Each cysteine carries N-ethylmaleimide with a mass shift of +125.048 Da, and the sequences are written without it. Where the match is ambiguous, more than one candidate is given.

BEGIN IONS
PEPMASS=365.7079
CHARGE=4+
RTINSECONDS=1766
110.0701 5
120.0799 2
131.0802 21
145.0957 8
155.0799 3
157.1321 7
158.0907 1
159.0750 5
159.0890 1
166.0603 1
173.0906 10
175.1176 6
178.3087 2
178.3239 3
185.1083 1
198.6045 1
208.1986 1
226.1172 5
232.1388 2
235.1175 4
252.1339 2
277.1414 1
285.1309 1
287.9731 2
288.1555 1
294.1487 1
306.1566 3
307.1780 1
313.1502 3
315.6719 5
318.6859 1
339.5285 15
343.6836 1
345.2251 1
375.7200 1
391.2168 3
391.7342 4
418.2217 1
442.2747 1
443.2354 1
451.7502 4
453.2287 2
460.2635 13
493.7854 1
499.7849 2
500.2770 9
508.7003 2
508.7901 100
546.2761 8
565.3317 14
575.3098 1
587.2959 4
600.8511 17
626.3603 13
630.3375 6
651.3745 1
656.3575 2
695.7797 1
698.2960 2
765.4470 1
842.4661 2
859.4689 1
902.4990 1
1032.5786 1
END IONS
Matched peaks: [(175.12, "y1"), (232.14, "y2"), (345.23, "y3"), (442.27, "y4"), (626.36, "y6"), (391.73, "y7++"), (460.26, "y8++"), (307.18, "y8+++"), (508.79, "y9++"), (339.53, "y9+++"), (565.33, "y10++"), (600.85, "y11++"), (651.37, "y12++"), (159.08, "b2"), (158.09, "y1-NH3"), (902.50, "y8-NH3"), (451.75, "y8-NH3++"), (499.78, "y9-H2O++"), (500.28, "y9-NH3++"), (313.15, "b4-H2O"), (131.08, "a2"), (145.10, "AT-CO internal"), (155.08, "AT-H2O internal"), (173.09, "AT internal"), (235.12, "PH internal"), (391.22, "PHR internal"), (110.07, "imm H")]
Potential peptides:
- SATAIPHRPSPLGR (secure)
Modified residues: none
Formula: C63H106N22O18
Precursor mass error: -2.1 ppm
Cleavages seen: 11 of 13
Species: Rhodotorula toruloides

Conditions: The study's record names Yarrowia lipolytica and Rhodotorula toruloides. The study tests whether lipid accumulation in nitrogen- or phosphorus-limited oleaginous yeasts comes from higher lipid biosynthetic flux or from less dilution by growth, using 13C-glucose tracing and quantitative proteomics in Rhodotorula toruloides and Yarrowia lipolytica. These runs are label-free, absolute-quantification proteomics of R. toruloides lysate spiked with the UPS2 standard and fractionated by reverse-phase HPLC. Sample details: strain: IFO0880; material: cells; method: label-free data-dependent acquisition, Orbitrap Fusion Lumos. Protein cleavage by trypsin. Fragmentation method: HCD.